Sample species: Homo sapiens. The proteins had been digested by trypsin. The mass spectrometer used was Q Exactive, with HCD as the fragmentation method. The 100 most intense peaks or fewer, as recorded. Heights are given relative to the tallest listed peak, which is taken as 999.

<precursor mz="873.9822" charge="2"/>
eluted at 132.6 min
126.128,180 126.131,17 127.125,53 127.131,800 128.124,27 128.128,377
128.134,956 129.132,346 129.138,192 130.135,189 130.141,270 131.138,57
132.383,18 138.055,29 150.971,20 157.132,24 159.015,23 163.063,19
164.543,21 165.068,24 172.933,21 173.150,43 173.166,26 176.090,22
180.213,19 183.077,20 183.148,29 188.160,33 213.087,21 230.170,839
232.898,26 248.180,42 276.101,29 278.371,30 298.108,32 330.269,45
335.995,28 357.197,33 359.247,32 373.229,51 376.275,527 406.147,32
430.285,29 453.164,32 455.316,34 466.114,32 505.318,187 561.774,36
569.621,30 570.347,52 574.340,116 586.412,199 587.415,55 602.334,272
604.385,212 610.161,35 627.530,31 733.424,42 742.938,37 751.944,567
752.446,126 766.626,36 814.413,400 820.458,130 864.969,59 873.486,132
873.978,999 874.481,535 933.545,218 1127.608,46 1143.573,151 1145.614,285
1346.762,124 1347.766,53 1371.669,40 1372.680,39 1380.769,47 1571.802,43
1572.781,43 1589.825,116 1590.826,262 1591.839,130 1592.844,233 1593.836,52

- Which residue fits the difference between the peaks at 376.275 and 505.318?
  Gap: 129.043 | Match: glutamate (E) | Residue mass: 129.043

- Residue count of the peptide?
  11 residues in total.

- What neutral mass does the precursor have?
  The m/z less the proton mass (1.00728), all multiplied by 2, is 1745.950 Da.

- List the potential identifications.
  [Acetyl]-SDK[TMT6plex]PDLSEVEK[TMT6plex] [near certain]

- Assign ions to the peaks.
  873.978 precursor 2+; 128.134 reporter; 230.170 intact tag; 127.131 reporter; 751.944 y9 2+; 874.481 precursor 2+ 13C; 376.275 y1; 814.413 b5; 128.128 reporter; 129.132 reporter; 1145.614 y8; 602.334 b3; 130.141 reporter; 933.545 y6; 604.385 y3; 129.138 reporter; 130.135 reporter; 505.318 y2; 126.128 reporter; 1143.573 b8; 820.458 y5; 752.446 y9 2+ 13C; 574.340 a3; 864.969 precursor-H2O 2+; 131.138 reporter; 127.125 reporter; 570.347 DK[TMT6plex]P internal; 1127.608 y8-H2O; 733.424 y4; 1371.669 b10; 1372.680 b10 13C; 742.938 y9-H2O 2+; 455.316 K[TMT6plex]P internal; 359.247 y1-NH3; 128.124 reporter; 213.087 PD internal; 126.131 reporter

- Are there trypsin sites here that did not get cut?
  No missed cleavages.

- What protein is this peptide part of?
  Thymosin beta-15A (TMSB15A, P0CG34), residues 2 to 12.

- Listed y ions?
  y1, y2, y3, y4, y5, y6, y8 and y9.